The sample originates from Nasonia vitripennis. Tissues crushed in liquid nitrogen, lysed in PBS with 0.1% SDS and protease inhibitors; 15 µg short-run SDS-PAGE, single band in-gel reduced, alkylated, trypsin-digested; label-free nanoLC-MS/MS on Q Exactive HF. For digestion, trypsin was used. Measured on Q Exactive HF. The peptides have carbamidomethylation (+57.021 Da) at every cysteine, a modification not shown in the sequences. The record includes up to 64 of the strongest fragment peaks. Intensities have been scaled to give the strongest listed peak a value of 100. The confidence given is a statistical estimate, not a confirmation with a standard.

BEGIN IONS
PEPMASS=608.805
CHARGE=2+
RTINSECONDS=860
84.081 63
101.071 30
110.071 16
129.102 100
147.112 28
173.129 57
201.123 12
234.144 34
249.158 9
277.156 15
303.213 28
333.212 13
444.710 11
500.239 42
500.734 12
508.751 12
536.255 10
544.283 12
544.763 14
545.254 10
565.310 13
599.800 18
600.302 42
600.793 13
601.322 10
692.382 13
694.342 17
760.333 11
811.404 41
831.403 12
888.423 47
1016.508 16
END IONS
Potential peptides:
* SLQGHEFDRK [firm]
Backbone bonds with an ion: 7 of 9 | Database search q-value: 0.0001 | From protein: 5'-nucleotidase (A0A7M7TCQ5) | Position in protein: 117-126 | Precursor neutral mass: 1215.595 Da | Residues the ladder does not order: S1-L2, F7-D8
What each peak is:
- imm. K-NH3, 84.081
- imm. Q, 101.071
- imm. H, 110.071
- y1-H2O, 129.102
- y1, 147.112
- a2, 173.129
- b2, 201.123
- y2, 303.213
- y8-NH3²⁺, 500.239
- y8²⁺, 508.751
- y4, 565.310
- precursor-H2O²⁺, 599.800
- precursor-NH3²⁺, 600.302
- y5, 694.342
- y6, 831.403
- y7, 888.423
- y8, 1016.508